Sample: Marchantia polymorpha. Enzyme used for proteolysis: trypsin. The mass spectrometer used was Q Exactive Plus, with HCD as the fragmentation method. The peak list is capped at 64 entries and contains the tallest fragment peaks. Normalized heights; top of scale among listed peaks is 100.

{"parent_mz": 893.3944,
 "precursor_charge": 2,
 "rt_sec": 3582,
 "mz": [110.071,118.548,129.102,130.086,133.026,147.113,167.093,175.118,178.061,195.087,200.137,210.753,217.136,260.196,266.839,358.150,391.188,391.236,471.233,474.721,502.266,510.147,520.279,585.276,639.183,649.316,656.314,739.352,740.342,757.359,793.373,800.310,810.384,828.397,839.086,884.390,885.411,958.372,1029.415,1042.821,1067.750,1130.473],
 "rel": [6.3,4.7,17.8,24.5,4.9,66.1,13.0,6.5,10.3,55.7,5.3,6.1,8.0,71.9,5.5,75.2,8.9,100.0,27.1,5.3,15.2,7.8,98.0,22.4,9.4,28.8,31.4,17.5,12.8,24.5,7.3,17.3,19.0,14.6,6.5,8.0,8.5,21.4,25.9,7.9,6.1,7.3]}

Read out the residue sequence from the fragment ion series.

Neutral mass 1784.774 Da (precursor m/z 893.3944, 2+).

y series, read from the C-terminus, starting from water plus a proton (19.018):
y1 147.113: +128.095 = K
y2 260.196: +113.083 = L/I
y3 391.236: +131.040 = M
y4 520.279: +129.043 = E
y5 649.316: +129.037 = E
y6 800.310: +150.994 = C(+47.98)
y8 958.372: +158.062 = a gap that could be A + S, or G + T
y9 1029.415: +71.043 = A
y10 1130.473: +101.058 = T
Whole peptide (MH+) minus the last y ion: 655.31 = residues left unassigned

b ions: N-terminus first, starting mass one proton (1.007):
b2 195.087: +194.080 = a gap that could be G + H
b3 358.150: +163.063 = Y
b4 471.233: +113.083 = L/I
b5 585.276: +114.043 = N
b6 656.314: +71.038 = A
b7 757.359: +101.045 = T
b8 828.397: +71.038 = A
b9 885.411: +57.014 = G

Joining the ladders at b 885.411 and y 800.310: 101.07 = T

Result: [gap 194.080]YLNATAGTC(+47.98)EEMLK, incomplete where a mass is shown. L = Leu or Ile.

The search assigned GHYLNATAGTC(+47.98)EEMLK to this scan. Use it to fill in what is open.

Gap 194.080 -> GH (194.080)
The whole peptide comes to 1784.771 Da, against 1784.774 measured.

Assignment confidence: fairly confident, 90%
Explained peaks:
- 110.071: immonium H
- 129.102: y1-18
- 130.086: y1-17
- 147.113: y1
- 167.093: a2
- 195.087: b2
- 260.196: y2
- 358.150: b3
- 391.236: y3
- 471.233: b4
- 502.266: y4-18
- 520.279: y4
- 585.276: b5
- 649.316: y5
- 656.314: b6
- 739.352: b7-18
- 757.359: b7
- 800.310: y6
- 810.384: b8-18
- 828.397: b8
- 884.390: p-18^2
- 885.411: b9
- 958.372: y8
- 1029.415: y9
- 1130.473: y10